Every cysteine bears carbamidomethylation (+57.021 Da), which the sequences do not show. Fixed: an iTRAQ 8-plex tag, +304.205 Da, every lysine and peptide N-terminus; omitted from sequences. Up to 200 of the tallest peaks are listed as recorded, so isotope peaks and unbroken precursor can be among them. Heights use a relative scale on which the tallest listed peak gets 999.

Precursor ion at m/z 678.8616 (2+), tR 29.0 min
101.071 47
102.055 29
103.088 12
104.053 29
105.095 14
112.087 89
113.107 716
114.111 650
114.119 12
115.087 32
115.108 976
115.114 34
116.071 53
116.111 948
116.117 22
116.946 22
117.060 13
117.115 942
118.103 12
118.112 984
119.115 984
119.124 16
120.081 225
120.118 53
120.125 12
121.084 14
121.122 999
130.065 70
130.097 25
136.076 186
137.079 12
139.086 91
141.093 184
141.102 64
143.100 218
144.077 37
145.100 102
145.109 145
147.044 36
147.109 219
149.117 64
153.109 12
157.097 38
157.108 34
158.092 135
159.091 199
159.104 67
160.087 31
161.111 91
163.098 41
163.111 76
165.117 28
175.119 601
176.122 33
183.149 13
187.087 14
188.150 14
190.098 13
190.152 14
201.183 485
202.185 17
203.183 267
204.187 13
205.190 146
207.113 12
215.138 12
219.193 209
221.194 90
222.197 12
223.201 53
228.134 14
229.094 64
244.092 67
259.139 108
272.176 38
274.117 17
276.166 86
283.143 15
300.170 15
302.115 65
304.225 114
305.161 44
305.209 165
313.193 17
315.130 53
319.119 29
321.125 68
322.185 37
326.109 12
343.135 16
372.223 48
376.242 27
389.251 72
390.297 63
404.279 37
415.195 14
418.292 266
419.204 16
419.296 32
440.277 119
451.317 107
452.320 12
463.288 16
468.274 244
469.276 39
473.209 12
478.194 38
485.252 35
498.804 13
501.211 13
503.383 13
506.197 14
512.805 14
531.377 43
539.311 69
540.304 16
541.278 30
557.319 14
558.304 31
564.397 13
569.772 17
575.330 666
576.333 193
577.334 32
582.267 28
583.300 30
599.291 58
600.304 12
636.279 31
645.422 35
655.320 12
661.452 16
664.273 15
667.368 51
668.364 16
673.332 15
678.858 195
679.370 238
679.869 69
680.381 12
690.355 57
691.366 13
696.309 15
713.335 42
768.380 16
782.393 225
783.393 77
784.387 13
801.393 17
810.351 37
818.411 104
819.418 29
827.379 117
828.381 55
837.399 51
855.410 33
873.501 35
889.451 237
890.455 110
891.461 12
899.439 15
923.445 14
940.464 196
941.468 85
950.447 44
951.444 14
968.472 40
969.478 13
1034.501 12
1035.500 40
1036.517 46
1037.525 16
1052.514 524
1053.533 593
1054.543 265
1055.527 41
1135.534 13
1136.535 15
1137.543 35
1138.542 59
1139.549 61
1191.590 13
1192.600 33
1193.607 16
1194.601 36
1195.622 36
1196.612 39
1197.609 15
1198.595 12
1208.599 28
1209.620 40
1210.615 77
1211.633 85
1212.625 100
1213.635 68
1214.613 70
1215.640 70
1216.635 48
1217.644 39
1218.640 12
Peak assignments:
  175.119 y_1 +R
  276.166 y_2 +T
  389.251 y_3 +L
  575.330 y_4 +W
  690.355 y_5 +D
  818.411 y_6 +Q
  889.451 y_7 +A
  468.274 b_1 +Y
  539.311 b_2 +A
  667.368 b_3 +Q
  782.393 b_4 +D
  968.472 b_5 +W
  157.108 y_1-H2O
  158.092 y_1-NH3
  259.139 y_2-NH3
  372.223 y_3-NH3
  557.319 y_4-H2O
  558.304 y_4-NH3
  673.332 y_5-NH3
  801.393 y_6-NH3
  440.277 a_1
  678.858 p++
  315.130 internal AQD
  415.195 internal DWL
  501.211 internal AQDW
  101.071 immonium Q
  112.087 immonium R-NH3
  136.076 immonium Y
  159.091 immonium W
  113.107 tag reporter
  114.111 tag reporter
  114.119 tag reporter
  115.108 tag reporter
  115.114 tag reporter
  116.111 tag reporter
  116.117 tag reporter
  117.115 tag reporter
  118.103 tag reporter
  118.112 tag reporter
  119.115 tag reporter
  120.118 tag reporter
  121.122 tag reporter
  137.079 immonium Y isotope
  176.122 y_1 isotope
  469.276 b_1 isotope
  576.333 y_4 isotope
  577.334 y_4 2nd isotope
  783.393 b_4 isotope
  819.418 y_6 isotope
  890.455 y_7 isotope
  891.461 y_7 2nd isotope
  969.478 b_5 isotope
Match: YAQDWLTR (prob. 99%)
Modified residues: only the fixed ones | Chemical formula: C55[13C]7H93N16[15N]O17 | Calculated monoisotopic mass: 1355.7141 Da | Precursor error: -4.0 ppm | Matched intensity: 56% | Bond coverage: 7 of 7 | Source protein: Glucose-6-phosphate isomerase (pgi, B0JVE7) | Protein's organism: Microcystis aeruginosa | Order not shown by the fragments: none

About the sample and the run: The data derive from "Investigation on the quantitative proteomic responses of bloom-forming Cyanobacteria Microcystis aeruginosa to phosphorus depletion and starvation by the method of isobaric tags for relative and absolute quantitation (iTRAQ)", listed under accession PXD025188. The sample originates from Microcystis aeruginosa. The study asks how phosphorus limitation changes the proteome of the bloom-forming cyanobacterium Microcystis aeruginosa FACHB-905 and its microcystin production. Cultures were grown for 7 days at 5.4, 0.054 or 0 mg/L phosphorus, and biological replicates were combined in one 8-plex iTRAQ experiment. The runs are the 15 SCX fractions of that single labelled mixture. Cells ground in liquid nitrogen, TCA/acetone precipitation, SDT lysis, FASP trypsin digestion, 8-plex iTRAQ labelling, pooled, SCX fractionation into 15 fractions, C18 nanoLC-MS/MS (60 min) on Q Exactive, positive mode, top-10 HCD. Experimental condition: strain: FACHB-905; material: cells; medium: BG-11 with varied phosphorus; time: 7 days; mixed conditions: phosphorus 5.4 mg/L (2 replicates), 0.054 mg/L (3 replicates), 0 mg/L (3 replicates); fraction: SCX fraction 6. The peptides result from digestion with trypsin. Instrument used: Q Exactive HF. Fragmentation used: HCD.